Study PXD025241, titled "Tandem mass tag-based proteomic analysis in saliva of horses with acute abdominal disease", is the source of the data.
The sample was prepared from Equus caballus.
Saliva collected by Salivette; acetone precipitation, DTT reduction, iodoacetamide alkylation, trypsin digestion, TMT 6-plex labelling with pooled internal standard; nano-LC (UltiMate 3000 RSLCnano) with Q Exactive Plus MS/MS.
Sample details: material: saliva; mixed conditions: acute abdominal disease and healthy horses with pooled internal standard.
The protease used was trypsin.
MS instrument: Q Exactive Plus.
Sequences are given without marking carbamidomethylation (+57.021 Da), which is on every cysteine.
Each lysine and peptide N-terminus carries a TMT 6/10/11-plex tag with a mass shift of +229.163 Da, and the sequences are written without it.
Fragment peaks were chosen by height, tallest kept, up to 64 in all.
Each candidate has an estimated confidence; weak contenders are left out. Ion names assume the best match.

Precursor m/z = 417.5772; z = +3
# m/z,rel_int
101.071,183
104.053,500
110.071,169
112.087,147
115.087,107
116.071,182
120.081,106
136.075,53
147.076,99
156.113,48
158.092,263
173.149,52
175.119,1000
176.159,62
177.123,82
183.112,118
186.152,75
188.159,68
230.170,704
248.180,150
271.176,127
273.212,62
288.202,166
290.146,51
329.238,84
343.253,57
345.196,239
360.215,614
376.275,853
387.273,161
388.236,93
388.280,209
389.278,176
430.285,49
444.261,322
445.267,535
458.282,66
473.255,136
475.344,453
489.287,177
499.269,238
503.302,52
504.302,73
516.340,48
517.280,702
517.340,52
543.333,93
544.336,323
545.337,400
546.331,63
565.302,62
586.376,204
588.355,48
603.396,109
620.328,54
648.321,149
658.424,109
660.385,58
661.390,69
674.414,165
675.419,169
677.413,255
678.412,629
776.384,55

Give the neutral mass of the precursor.
1249.710 Da, calculated as (m/z − 1.00728) × 3.

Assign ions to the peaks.
376.275	y1 +K
475.344	y2 +V
603.396	y3 +Q
345.196	b1 +D
517.280	b3 +AT
648.321	b4 +M
776.384	b5 +Q
586.376	y3-NH3
499.269	b3-H2O
388.236	a2
489.287	a3
620.328	a4
101.071	immonium Q
104.053	immonium M
230.170	whole tag

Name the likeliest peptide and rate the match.
1. DATMQVK (0.98)

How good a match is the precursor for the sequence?
The m/z should be 417.5775 in theory, so the error is -0.7 ppm.